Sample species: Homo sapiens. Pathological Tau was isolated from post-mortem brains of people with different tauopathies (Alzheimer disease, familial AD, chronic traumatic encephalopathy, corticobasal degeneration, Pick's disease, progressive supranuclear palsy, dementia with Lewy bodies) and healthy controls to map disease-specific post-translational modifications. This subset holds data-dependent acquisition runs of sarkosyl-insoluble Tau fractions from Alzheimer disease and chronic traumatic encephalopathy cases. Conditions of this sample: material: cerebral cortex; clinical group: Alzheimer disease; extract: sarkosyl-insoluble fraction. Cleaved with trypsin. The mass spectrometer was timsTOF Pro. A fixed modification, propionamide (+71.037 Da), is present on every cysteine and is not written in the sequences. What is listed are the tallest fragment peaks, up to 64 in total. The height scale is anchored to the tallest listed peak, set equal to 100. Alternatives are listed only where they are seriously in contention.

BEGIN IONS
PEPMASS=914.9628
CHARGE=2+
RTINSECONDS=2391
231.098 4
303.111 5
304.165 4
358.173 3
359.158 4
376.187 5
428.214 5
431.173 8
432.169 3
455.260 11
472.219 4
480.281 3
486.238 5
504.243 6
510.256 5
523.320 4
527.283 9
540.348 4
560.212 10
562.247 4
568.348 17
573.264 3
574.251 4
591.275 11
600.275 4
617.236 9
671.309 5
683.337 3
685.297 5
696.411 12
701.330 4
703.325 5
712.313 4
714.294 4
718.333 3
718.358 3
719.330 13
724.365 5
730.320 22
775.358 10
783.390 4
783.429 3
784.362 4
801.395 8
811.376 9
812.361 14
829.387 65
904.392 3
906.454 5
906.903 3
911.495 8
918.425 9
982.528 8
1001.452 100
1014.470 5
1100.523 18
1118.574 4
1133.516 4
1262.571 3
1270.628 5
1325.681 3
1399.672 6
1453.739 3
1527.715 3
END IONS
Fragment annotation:
m/z 376.19: y3 +QQT
m/z 504.24: y5 +GA
m/z 591.28: y6 +S
m/z 719.33: y7 +Q
m/z 918.43: y9 +AQ
m/z 1133.52: y11 +SQ
m/z 455.26: b5
m/z 568.35: b6 +L
m/z 696.41: b7 +Q
m/z 783.43: b8 +S
m/z 911.50: b9 +Q
m/z 982.53: b10 +A
m/z 1325.68: b13 +QQS
m/z 1453.74: b15 +GA
m/z 231.10: y2-NH3
m/z 358.17: y3-H2O
m/z 359.16: y3-NH3
m/z 486.24: y5-H2O
m/z 573.26: y6-H2O
m/z 574.25: y6-NH3
m/z 701.33: y7-H2O
m/z 829.39: y8-H2O
m/z 540.35: a6
m/z 906.45: parent-NH3++
First choice: AAAQLLQSQAQQSGAQQT
Certainty: almost certain, 99%
Close rivals: none found
Mods: none
Calculated monoisotopic mass: 1827.9075 Da
Cleavages seen: 10 of 17
Protein: Septin-11 (SEPTIN11, Q9NVA2)
Neutral mass: 1827.911 Da
Peptide ends: one end was not made by the enzyme